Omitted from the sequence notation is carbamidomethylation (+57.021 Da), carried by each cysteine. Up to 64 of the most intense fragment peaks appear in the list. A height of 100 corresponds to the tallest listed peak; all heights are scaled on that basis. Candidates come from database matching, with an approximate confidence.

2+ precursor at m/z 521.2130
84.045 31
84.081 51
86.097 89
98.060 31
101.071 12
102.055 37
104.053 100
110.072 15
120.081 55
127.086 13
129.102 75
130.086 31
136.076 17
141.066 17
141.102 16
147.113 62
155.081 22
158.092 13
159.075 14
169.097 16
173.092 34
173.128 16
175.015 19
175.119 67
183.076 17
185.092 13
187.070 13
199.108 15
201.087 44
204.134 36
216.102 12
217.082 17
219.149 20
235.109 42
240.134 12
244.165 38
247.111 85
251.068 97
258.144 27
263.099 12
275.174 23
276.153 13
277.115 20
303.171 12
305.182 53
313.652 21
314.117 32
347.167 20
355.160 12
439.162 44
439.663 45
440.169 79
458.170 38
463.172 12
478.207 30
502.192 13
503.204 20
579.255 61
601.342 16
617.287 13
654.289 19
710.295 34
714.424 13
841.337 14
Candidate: EAMMTMGDR (99%)
Chemical formula: C39H68N12O15S3
Mass error: +2.4 ppm
Intensity explained: 27%
Measured neutral mass: 1040.411 Da
Order taken from the database: E1-A2, G7-D8
Matched peaks:
84.045 31 Imm-E-18
84.081 51 n/a
86.097 89 n/a
98.060 31 n/a
101.071 12 n/a
102.055 37 a1
104.053 100 Imm-M
110.072 15 n/a
120.081 55 n/a
127.086 13 n/a
129.102 75 n/a
130.086 31 n/a
136.076 17 n/a
141.066 17 n/a
141.102 16 n/a
147.113 62 n/a
155.081 22 n/a
158.092 13 y1-17
159.075 14 n/a
169.097 16 n/a
173.092 34 a2
173.128 16 n/a
175.015 19 n/a
175.119 67 y1
183.076 17 b2-18
185.092 13 n/a
187.070 13 n/a
199.108 15 n/a
201.087 44 b2
204.134 36 n/a
216.102 12 n/a
217.082 17 n/a
219.149 20 n/a
235.109 42 n/a
240.134 12 n/a
244.165 38 n/a
247.111 85 n/a
251.068 97 n/a
258.144 27 n/a
263.099 12 n/a
275.174 23 n/a
276.153 13 n/a
277.115 20 n/a
303.171 12 n/a
305.182 53 n/a
313.652 21 n/a
314.117 32 b3-18
347.167 20 y3
355.160 12 n/a
439.162 44 n/a
439.663 45 n/a
440.169 79 n/a
458.170 38 n/a
463.172 12 b4
478.207 30 y4
502.192 13 n/a
503.204 20 n/a
579.255 61 y5
601.342 16 n/a
617.287 13 n/a
654.289 19 n/a
710.295 34 y6
714.424 13 n/a
841.337 14 y7

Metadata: Sample details: organism: Heteractis magnifica; material: tentacle tissue. Digested with trypsin. Fragmentation was carried out by HCD, with Q Exactive as the instrument.